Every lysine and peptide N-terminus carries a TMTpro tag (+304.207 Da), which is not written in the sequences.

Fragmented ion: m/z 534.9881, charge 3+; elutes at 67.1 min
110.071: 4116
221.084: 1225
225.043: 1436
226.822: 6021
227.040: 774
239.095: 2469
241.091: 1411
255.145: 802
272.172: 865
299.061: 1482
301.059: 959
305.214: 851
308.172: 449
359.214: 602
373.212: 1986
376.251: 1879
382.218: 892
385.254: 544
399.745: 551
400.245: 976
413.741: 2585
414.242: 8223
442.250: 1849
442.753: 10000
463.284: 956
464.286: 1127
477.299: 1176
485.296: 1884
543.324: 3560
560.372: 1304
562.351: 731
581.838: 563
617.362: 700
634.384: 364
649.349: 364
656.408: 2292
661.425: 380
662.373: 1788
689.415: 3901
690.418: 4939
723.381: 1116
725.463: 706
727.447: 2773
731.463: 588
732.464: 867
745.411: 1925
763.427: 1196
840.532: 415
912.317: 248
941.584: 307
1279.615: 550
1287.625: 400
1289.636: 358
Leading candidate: ATGQTLALSAIPR
ID confidence: 99%
Modified residues: only the fixed ones | Molecular formula: C64[13C]7H124N18[15N]2O21 | Theoretical neutral mass: 1601.9425 Da | Matched intensity: 23% | Cleavages seen: 9 of 12
Identified fragments: 543.324 = y(5) | 727.447 = y(7) | 656.408 = y(6) | 745.411 = b(5)-H2O | 376.251 = b(1) | 662.373 = b(4) | 763.427 = b(5) | 477.299 = b(2) | 272.172 = y(2) | 305.214 = intact tag | 255.145 = y(2)-NH3 | 385.254 = y(3) | 840.532 = y(8) | 634.384 = a(4) | 941.584 = y(9)

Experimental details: The digest was prepared with trypsin. MS/MS acquired on Orbitrap Fusion Lumos.